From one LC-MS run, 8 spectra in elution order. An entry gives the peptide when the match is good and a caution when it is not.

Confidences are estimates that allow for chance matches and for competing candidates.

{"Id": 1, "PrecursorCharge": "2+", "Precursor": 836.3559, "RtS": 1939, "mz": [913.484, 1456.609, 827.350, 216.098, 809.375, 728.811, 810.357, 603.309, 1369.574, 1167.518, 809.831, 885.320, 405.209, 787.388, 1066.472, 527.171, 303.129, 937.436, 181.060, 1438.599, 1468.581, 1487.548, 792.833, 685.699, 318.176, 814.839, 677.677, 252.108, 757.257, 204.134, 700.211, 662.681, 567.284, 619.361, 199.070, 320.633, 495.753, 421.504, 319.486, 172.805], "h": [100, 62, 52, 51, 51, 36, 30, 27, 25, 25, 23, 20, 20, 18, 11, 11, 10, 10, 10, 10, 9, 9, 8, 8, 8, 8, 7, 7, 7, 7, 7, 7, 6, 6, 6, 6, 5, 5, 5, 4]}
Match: no peptide assigned

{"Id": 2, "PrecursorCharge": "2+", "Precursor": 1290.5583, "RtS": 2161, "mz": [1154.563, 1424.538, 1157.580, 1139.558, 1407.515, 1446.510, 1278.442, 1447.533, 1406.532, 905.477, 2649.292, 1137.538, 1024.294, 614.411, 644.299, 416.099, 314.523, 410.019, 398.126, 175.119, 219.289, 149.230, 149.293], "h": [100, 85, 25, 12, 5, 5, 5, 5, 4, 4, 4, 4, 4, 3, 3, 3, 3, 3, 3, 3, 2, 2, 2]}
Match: no confident match

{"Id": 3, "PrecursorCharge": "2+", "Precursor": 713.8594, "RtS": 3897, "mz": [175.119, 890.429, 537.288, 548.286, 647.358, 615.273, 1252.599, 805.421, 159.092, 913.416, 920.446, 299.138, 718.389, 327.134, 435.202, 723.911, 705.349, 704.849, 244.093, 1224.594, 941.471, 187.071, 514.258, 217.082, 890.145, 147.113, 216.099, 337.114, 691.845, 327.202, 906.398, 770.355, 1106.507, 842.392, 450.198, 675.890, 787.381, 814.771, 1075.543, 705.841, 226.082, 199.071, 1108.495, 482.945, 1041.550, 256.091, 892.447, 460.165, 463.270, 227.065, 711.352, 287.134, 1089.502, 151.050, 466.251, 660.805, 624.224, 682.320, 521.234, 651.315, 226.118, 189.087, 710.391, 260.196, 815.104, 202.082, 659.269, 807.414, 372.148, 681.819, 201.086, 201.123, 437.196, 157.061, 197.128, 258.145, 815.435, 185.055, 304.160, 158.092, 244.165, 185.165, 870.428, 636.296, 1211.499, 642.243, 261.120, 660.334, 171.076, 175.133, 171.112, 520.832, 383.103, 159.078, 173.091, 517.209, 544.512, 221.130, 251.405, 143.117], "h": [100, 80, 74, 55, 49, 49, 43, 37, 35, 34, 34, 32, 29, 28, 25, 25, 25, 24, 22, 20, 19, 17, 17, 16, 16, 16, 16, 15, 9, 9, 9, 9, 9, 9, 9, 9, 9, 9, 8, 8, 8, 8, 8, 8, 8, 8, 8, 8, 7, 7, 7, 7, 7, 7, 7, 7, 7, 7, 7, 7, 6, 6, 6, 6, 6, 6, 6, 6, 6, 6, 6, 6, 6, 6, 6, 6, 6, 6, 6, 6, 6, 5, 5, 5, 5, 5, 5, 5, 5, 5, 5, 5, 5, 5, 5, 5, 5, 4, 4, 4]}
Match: none found

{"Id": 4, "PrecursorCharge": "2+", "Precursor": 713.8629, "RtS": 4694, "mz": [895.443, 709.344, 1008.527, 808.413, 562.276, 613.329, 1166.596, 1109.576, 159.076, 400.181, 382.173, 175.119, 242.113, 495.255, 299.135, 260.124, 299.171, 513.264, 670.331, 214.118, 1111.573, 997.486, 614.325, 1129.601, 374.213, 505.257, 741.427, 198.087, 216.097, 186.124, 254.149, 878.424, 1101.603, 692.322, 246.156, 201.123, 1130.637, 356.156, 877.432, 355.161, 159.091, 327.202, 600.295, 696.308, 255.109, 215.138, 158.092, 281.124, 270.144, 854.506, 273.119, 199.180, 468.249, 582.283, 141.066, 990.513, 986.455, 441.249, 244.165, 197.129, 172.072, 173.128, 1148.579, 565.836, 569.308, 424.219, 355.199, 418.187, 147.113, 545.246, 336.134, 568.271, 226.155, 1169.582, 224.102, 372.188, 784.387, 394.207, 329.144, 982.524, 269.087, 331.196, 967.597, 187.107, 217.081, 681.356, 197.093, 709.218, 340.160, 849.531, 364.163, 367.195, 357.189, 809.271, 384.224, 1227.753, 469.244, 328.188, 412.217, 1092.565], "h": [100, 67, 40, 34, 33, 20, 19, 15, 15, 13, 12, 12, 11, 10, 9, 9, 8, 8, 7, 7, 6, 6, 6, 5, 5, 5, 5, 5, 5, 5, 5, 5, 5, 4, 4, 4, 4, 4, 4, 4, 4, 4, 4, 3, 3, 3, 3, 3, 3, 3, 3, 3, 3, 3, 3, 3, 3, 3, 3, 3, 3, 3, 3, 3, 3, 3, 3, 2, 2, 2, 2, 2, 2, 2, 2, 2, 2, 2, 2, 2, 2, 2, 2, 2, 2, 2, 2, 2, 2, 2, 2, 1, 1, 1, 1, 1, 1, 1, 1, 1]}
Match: unknown

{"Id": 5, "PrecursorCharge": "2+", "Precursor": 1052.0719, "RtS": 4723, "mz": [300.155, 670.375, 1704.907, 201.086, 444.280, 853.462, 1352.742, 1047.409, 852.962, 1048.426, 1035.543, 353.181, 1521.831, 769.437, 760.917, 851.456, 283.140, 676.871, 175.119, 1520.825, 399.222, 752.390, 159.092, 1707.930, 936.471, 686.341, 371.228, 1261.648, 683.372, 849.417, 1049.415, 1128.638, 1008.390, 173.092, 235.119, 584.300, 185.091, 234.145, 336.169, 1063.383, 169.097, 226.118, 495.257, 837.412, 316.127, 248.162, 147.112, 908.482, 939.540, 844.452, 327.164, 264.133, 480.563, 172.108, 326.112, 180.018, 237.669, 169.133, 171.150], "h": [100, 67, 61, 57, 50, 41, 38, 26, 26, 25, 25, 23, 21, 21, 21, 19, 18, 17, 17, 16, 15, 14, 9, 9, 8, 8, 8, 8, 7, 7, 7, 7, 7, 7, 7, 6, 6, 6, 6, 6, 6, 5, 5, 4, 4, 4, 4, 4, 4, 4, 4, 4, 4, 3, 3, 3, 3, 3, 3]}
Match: AEVVPSPAPQTSAVVPEPLSK
Confidence in the match: confident, 99%
Precursor mass error: +1.6 ppm; Bonds covered: 11 of 20; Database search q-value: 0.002; Taxon: Rattus norvegicus
Labelled peaks:
147.112: y1 +K
234.145: y2 +S
444.280: y4 +PL
670.375: y6 +PE
769.437: y7 +V
939.540: y9 +AV
1352.742: y13
676.871: y13^2+
1520.825: y15 +PA
760.917: y15^2+
1704.907: y17 +PS
852.962: y17^2+
201.086: b2 +AE
300.155: b3 +V
399.222: b4 +V
844.452: y17-NH3^2+
173.092: a2
371.228: a4
169.097: int. PA
185.091: int. PS
226.118: int. PQ
327.164: int. PQT
353.181: int. PSPA
495.257: int. PAPQT
584.300: int. PQTSAV
853.462: y17^2+ 13C
1521.831: y15 13C

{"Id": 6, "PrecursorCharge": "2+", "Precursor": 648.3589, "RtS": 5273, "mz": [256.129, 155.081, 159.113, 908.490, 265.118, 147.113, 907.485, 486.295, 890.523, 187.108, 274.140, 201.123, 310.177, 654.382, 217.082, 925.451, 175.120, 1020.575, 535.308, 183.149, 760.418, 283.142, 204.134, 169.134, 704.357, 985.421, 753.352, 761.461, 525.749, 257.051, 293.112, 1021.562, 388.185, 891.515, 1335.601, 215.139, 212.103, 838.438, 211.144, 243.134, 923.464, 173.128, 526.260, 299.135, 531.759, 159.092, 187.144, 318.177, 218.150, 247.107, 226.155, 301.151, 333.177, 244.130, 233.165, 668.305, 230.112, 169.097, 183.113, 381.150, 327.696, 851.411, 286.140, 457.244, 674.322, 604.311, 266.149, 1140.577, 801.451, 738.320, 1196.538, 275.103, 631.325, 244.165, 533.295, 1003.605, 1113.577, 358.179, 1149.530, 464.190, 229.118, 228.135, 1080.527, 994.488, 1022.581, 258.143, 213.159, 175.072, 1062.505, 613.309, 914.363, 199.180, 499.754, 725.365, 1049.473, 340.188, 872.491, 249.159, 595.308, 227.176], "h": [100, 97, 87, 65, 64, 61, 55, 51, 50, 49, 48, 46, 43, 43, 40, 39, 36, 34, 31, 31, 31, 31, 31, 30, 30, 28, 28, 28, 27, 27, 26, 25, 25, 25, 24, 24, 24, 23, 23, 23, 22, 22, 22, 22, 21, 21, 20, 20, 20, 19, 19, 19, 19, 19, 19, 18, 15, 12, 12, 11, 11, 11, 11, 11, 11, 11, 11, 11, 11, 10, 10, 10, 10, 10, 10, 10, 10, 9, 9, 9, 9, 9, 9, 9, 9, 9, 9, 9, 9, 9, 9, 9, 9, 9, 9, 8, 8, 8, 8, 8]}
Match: EYIEIITSSIK
Confidence in the match: tentative, 50%
Labelled peaks:
147.113: y1 +K
535.308: y5
890.523: y8 +EII
1003.605: y9 +I
293.112: b2 +EY
275.103: b2-H2O
388.185: b3-H2O
265.118: a2

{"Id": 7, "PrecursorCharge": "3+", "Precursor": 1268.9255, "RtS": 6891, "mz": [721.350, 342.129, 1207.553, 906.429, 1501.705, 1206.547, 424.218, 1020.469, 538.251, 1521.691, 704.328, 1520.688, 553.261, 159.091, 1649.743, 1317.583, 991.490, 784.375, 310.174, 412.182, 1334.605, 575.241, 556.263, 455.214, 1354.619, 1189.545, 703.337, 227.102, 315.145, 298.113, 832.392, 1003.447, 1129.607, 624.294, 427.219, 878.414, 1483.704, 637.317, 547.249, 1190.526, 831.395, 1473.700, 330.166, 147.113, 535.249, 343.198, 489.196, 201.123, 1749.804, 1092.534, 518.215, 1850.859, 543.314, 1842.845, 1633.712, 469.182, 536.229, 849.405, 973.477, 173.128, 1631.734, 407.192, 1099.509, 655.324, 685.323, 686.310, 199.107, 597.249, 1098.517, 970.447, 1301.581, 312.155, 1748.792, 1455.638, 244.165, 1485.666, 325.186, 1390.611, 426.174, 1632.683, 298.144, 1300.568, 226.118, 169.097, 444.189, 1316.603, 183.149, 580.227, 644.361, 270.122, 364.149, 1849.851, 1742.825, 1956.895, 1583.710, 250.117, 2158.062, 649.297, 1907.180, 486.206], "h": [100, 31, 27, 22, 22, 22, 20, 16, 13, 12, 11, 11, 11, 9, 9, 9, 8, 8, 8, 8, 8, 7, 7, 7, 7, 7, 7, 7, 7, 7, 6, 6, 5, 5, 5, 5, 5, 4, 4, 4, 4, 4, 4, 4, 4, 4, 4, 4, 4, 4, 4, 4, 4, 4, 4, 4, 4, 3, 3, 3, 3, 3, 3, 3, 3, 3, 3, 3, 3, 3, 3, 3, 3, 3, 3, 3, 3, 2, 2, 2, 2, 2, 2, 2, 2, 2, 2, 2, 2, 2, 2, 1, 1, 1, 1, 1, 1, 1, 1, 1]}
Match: DKVSLTCMITDFFPEDITVEWQWNGQPAENYK
Confidence in the match: confident, 99%
Precursor mass error: +1.6 ppm; Bonds covered: 25 of 31; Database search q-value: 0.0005
Labelled peaks:
147.113: y1 +K
310.174: y2 +Y
424.218: y3 +N
553.261: y4 +E
624.294: y5 +A
721.350: y6 +P
849.405: y7 +Q
906.429: y8 +G
1020.469: y9 +N
1206.547: y10 +W
1334.605: y11 +Q
1520.688: y12 +W
1649.743: y13 +E
1748.792: y14 +V
1849.851: y15 +T
1631.734: y27^2+
343.198: b3 +DKV
543.314: b5 +SL
644.361: b6 +T
878.414: b8 +CM
991.490: b9 +I
1092.534: b10 +T
1207.553: b11 +D
1354.619: b12 +F
1501.705: b13 +F
1842.845: b16 +PED
407.192: y3-NH3
535.249: y4-H2O
536.229: y4-NH3
703.337: y6-H2O
704.328: y6-NH3
831.395: y7-H2O
832.392: y7-NH3
1003.447: y9-NH3
1316.603: y11-H2O
1317.583: y11-NH3
1632.683: y13-NH3
1455.638: y24-NH3^2+
226.118: b2-H2O
227.102: b2-NH3
325.186: b3-H2O
973.477: b9-H2O
1189.545: b11-H2O
1190.526: b11-NH3
1483.704: b13-H2O
1473.700: a13
169.097: int. PA
173.128: int. SL-CO
201.123: int. SL
312.155: int. ITD-H2O
315.145: int. WQ
330.166: int. ITD
342.129: int. PED
364.149: int. TDF
412.182: int. PAEN
426.174: int. EWQ-H2O
444.189: int. EWQ
455.214: int. PEDI
486.206: int. QWNG
489.196: int. FPED
556.263: int. PEDIT
575.241: int. PAENY
655.324: int. PEDITV
159.091: Imm-W
1521.691: y12 13C
1749.804: y14 13C

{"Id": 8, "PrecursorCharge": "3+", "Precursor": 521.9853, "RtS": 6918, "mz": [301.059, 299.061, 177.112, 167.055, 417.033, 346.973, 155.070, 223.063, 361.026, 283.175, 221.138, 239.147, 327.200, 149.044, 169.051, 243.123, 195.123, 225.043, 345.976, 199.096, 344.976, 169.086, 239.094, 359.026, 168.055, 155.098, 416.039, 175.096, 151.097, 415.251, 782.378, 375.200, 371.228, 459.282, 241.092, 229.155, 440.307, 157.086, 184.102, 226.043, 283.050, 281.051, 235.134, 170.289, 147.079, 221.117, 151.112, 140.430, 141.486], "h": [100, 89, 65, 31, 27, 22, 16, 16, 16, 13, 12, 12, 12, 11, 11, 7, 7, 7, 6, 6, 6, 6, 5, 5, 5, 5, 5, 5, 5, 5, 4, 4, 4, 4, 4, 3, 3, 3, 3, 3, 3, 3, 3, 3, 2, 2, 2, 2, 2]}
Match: not identified

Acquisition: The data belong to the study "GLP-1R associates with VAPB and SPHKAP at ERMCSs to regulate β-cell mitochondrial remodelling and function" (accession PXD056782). The sample was taken from Rattus norvegicus. Proteolysis: trypsin. Spectra from Q Exactive, fragmentation method HCD.